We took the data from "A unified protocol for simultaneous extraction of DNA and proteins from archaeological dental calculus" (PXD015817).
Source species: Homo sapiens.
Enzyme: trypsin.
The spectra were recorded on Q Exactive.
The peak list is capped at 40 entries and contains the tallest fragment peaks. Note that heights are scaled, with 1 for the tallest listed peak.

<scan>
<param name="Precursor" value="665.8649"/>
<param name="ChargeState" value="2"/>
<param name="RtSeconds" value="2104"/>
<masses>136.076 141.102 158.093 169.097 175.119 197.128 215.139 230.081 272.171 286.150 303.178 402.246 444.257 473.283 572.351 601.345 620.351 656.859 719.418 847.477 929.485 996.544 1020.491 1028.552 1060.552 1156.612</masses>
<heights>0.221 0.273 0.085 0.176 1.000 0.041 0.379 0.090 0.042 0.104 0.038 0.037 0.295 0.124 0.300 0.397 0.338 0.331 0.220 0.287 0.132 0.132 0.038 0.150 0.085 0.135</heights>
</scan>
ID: EPTRQVFAVQR (near certain, 99%)
Elemental formula: C58H95N19O17
Monoisotopic mass: 1329.7153 Da
Precursor error: -0.1 ppm
Explained intensity: 62%
Cleavages seen: 8 of 10
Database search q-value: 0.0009
From protein: Neutrophil elastase (ELANE, P08246)
Taxon: Homo sapiens
Peaks accounted for: y1 = 175.119 | y2 = 303.178 | y3 = 402.246 | y4 = 473.283 | y5 = 620.351 | y6 = 719.418 | y7 = 847.477 | y10^2 = 601.345 | b8 = 929.485 | b9 = 1028.552 | b10 = 1156.612 | y1-17 = 158.093 | y2-17 = 286.150 | precursor-18^2 = 656.859